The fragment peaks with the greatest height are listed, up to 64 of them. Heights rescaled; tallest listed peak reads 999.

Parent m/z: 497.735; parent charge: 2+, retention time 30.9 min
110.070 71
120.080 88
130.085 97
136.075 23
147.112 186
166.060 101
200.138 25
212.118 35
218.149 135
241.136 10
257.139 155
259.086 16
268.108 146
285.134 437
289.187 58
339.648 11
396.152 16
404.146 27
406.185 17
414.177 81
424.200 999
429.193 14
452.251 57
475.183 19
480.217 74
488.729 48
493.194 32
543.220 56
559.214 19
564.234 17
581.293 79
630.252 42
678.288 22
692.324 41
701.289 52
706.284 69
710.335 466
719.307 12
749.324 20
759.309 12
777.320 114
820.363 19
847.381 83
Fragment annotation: y1 at 147.112 | y2 at 218.149 | y3 at 289.187 | y4 at 452.251 | y5 at 581.293 | y6 at 710.335 | y7^2 at 424.200 | b2 at 285.134 | b3 at 414.177 | b4 at 543.220 | b5 at 706.284 | b6 at 777.320 | y1-NH3 at 130.085 | y2-H2O at 200.138 | y6-H2O at 692.324 | b6-H2O at 759.309 | a2 at 257.139 | a5 at 678.288 | a6 at 749.324 | precursor-H2O^2 at 488.729 | int HEE at 396.152 | int EEYA at 493.194 | int HEEY at 559.214 | imm. H at 110.070 | imm. F at 120.080 | imm. Y at 136.075
Best candidate: FHEEYAAK - 0.99
Mods: none
Molecular formula: C46H63N11O14
Bond coverage: 7 of 7
Neutral mass: 993.455 Da

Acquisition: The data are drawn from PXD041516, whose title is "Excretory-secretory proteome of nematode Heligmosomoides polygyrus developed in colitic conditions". The sample originates from Heligmosomoides polygyrus bakeri. Experimental condition: material: excretory-secretory products; time: L4 stage (6 days post infection). Protease used: trypsin. MS used: LTQ Orbitrap Elite.